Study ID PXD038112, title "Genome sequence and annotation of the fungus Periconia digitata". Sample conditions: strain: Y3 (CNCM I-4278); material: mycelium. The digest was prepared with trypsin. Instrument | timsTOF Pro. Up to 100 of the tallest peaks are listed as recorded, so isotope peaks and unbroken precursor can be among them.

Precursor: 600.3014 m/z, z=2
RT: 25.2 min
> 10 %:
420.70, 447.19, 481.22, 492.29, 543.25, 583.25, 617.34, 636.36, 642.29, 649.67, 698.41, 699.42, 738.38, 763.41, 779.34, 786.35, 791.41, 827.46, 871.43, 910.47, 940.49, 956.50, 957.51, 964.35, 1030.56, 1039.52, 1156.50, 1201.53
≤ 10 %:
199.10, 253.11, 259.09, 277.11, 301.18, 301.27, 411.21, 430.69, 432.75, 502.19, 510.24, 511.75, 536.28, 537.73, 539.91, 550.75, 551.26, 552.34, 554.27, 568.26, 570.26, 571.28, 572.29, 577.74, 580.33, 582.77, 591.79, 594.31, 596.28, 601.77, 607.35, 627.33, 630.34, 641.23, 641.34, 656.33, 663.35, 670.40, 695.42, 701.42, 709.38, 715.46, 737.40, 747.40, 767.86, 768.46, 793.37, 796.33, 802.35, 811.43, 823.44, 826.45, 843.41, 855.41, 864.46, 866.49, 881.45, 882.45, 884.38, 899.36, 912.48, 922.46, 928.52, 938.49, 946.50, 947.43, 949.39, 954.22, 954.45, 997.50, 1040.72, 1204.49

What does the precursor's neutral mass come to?
In daltons, 1198.588, from (m/z − 1.00728) × 2.

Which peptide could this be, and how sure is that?
GWEEVNALPGK 0.95

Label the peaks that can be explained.
301.18 (y3), 502.19 (b4), 583.25 (b5-H2O), 591.79 (precursor-NH3++), 698.41 (y7), 699.42 (y7 isotope), 786.35 (b7), 827.46 (y8), 938.49 (y9-H2O), 956.50 (y9), 957.51 (y9 isotope)

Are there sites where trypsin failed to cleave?
It has none.

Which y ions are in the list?
y3, y7, y8 and y9.

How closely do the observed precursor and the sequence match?
A theoretical m/z of 600.3064 puts the error at -8.3 ppm.